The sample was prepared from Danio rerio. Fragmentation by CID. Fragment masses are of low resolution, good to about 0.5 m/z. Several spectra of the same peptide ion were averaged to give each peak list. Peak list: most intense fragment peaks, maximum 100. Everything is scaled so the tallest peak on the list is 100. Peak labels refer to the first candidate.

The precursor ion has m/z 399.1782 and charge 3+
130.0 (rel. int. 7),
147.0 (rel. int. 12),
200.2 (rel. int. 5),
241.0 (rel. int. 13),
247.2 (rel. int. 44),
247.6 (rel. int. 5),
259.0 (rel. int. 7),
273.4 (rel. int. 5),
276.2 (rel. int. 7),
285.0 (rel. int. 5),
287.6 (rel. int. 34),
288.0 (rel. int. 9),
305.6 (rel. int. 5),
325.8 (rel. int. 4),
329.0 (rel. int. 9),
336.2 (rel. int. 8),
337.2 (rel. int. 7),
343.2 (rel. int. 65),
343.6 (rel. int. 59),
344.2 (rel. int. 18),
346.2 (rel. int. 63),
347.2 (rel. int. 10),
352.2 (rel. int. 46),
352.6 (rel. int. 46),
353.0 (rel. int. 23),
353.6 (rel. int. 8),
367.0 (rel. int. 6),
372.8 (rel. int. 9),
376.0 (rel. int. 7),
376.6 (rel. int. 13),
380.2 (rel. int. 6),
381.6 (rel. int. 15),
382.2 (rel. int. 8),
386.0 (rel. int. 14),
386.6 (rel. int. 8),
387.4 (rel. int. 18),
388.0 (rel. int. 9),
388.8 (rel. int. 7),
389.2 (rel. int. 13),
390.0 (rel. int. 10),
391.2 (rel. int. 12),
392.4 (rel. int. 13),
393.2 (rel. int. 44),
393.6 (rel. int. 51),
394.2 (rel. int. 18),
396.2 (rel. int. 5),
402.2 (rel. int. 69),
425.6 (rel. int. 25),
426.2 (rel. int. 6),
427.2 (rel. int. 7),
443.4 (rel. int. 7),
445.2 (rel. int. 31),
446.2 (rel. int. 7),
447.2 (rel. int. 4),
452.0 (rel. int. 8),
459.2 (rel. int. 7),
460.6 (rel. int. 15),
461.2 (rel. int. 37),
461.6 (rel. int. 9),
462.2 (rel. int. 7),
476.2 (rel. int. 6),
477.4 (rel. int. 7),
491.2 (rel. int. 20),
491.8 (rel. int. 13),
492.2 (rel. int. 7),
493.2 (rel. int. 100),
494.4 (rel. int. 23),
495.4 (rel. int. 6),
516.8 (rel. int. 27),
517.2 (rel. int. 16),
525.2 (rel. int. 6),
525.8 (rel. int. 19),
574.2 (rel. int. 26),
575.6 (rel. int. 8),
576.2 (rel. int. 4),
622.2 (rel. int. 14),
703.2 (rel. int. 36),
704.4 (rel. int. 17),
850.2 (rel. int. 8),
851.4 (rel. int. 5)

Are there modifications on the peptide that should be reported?
Yes; carbamidomethylation on C3.

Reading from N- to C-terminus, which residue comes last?
K = lysine.

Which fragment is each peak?
y1 at 147.0; y3 at 346.2; y4 at 493.2; y4++ at 247.2; y5 at 622.2; y6++ at 376.6; b3 at 445.2; b4 at 574.2; b4++ at 287.6; b5 at 703.2; b5++ at 352.2; b6++ at 425.6; b7++ at 461.2; b8++ at 525.2; y4-NH3 at 476.2; b3-H2O at 427.2; b5-H2O++ at 343.2; parent-H2O+++ at 393.2; b3 isotope at 446.2; y4 isotope at 494.4

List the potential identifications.
  HFC(+57.02)EEFAQK: 0.99

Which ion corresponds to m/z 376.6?
The peak at m/z 376.6 is assigned to y6++, which represents the last 6 residues (EEFAQK), charge 2+.

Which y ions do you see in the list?
y1, y3, y4, y5 and y6.

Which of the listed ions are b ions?
b3, b4, b5, b6, b7 and b8.

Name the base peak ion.
The signal at m/z 493.2 is annotated y4: the last 4 residues (FAQK), charge 1+.